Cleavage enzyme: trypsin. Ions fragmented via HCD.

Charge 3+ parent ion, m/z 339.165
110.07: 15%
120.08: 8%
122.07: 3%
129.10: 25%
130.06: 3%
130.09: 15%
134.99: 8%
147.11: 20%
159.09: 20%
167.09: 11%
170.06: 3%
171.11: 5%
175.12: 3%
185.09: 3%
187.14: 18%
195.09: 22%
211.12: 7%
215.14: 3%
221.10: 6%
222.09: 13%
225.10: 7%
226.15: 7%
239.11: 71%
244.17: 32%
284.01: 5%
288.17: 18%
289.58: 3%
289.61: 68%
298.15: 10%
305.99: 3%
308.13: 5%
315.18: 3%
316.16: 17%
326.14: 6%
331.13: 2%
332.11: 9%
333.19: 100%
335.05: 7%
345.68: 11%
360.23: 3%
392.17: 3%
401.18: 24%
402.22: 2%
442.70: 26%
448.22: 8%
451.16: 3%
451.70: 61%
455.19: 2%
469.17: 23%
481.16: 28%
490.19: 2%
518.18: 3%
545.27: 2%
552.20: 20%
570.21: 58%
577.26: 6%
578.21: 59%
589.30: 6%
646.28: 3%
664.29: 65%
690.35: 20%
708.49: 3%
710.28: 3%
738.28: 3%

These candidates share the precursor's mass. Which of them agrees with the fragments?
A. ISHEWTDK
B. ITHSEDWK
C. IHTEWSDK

B.

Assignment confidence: 0.99
Fragment annotation:
- 147.11: y1+
- 333.19: y2+
- 448.22: y3+
- 577.26: y4+
- 664.29: y5+
- 401.18: y6++
- 451.70: y7++
- 215.14: b2+
- 129.10: y1-H2O+
- 130.09: y1-NH3+
- 315.18: y2-H2O+
- 316.16: y2-NH3+
- 646.28: y5-H2O+
- 392.17: y6-H2O++
- 442.70: y7-H2O++
- 187.14: a2+
- 308.13: internal THS-H2O
- 326.14: internal THS
- 332.11: internal SED
- 455.19: internal THSE
- 469.17: internal HSED
- 110.07: immonium H
- 159.09: immonium W